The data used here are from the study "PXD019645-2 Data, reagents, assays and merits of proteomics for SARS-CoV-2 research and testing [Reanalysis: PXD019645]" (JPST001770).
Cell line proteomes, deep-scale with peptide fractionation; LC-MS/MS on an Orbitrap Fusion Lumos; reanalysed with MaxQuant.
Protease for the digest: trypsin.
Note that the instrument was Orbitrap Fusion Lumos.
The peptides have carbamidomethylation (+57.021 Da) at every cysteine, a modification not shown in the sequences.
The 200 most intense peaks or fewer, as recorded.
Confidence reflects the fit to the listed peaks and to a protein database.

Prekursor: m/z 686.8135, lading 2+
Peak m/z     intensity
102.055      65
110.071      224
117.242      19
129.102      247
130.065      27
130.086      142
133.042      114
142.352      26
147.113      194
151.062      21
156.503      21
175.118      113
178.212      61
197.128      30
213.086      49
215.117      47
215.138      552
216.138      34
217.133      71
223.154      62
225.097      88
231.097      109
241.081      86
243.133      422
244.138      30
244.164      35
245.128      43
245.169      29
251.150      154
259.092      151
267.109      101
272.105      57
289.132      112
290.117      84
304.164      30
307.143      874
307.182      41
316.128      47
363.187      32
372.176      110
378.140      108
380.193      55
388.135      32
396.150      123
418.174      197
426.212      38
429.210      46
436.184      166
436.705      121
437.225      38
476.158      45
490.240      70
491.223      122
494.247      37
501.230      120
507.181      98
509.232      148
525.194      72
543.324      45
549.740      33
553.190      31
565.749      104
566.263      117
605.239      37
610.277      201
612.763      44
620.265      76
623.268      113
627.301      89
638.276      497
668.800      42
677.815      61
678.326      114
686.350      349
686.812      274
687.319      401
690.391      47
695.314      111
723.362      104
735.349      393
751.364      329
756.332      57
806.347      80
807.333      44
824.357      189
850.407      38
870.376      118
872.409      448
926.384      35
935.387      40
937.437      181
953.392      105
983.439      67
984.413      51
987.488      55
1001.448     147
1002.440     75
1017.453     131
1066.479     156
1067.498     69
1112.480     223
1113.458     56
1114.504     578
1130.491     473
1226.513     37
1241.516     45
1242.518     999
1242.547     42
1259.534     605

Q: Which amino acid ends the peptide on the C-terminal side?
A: Lysine [K].

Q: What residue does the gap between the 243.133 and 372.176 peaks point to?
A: The gap amounts to 129.043; the matching residue is glutamate (E) at residue mass 129.043.

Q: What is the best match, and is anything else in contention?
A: {"IEEEHLWECK": "99%"}

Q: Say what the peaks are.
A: 307.143 is y2, 1259.534 is y9, 215.138 is a2, 638.276 is b5, 1130.491 is y8, 872.409 is y6, 243.133 is b2, 687.319 is precursor^2 M+1, 735.349 is y5, 751.364 is b6, 686.812 is precursor^2, 129.102 is y1-H2O, 110.071 is Imm-H, 1112.480 is y8-H2O, 418.174 is y3-H2O, 147.113 is y1, 937.437 is b7, 436.184 is y3, 1066.479 is b8, 251.150 is int(HL), 259.092 is int(EE), 509.232 is int(EEHL), 1001.448 is y7, 130.086 is y1-NH3, 396.150 is int(EEH), 436.705 is y6^2, 501.230 is y7^2, 133.042 is Imm-C(cam), 289.132 is y2-H2O, 372.176 is b3, 231.097 is int(EE-CO), 378.140 is int(EEH-H2O), 565.749 is y8^2, 723.362 is a6, 267.109 is int(EH), 241.081 is int(EE-H2O), 290.117 is y2-NH3, 620.265 is b5-H2O, 525.194 is int(EEEH), 983.439 is y7-H2O, 102.055 is Imm-E, 223.154 is int(HL-CO), 1113.458 is y8-NH3, 380.193 is int(EHL), 984.413 is y7-NH3, 316.128 is int(WE), 429.210 is int(LWE), 476.158 is int(WEC), 1241.516 is y9-H2O, 605.239 is y4-NH3, 1226.513 is b9, 388.135 is int(EEE), 244.138 is b2 M+1

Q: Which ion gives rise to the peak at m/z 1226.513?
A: m/z 1226.513: b9, the first 9 residues (IEEEHLWEC), charge 1+.